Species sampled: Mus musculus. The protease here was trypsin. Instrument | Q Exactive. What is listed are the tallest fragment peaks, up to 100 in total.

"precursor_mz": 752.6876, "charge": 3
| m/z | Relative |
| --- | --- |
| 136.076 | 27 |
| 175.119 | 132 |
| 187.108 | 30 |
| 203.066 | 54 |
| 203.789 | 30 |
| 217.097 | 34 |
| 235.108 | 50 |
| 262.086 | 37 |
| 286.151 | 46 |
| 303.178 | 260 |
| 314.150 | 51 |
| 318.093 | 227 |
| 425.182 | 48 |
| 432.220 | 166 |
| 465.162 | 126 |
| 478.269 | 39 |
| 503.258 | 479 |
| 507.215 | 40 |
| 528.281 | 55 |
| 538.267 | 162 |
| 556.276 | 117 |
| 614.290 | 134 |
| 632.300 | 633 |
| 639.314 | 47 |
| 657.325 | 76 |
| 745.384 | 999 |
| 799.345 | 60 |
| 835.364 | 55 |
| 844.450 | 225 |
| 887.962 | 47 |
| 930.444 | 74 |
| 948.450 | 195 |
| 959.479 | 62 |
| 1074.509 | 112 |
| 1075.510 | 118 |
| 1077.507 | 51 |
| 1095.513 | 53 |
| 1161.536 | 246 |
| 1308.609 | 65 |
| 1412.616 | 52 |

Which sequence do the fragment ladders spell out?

The neutral mass is 2255.041 Da for the 3+ precursor at m/z 752.6876.

The y series goes from the C-terminus, and its starting value is water plus a proton (19.018):
y1 175.119: +156.101 = R
y2 303.178: +128.059 = Q
y3 432.220: +129.042 = E
y4 503.258: +71.038 = A
y5 632.300: +129.042 = E
y6 745.384: +113.084 = L/I
y7 844.450: +99.066 = V
y8 959.479: +115.029 = D
y9 1074.509: +115.030 = D
y10 1161.536: +87.027 = S
y11 1308.609: +147.073 = F
From the last y ion to the intact peptide (MH+): 947.44 = an unread stretch

b series, reading in from the N-terminus, initial value a proton (1.007):
b ion 835.364: +834.357 = an unread stretch
b ion 948.450: +113.086 = L/I
b ion 1095.513: +147.063 = F
b ion 1412.616: +317.103 = a gap that fits M + W (order open)

These steps get as far as {834.357}LFSDDVLEAEQR, leaving the gaps open. L is written for L/I.

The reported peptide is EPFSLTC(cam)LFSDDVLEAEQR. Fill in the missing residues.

The gap of 834.357 is EPFSLTC(cam), calculated 834.358.
The whole peptide comes to 2255.042 Da, against 2255.041 measured.

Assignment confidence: secure, 99%
Peak identities: 175.119 y1, 203.066 internal SD, 217.097 internal FS-H2O, 235.108 internal FS, 262.086 internal TC(cam), 286.151 y2-NH3, 303.178 y2, 318.093 internal SDD, 432.220 y3, 465.162 internal FSDD, 503.258 y4, 556.276 b5-H2O, 614.290 y5-H2O, 632.300 y5, 657.325 b6-H2O, 745.384 y6, 835.364 b7, 844.450 y7, 930.444 b8-H2O, 948.450 b8, 959.479 y8, 1074.509 y9, 1075.510 y9 iso1, 1077.507 b9-H2O, 1095.513 b9, 1161.536 y10, 1308.609 y11, 1412.616 b12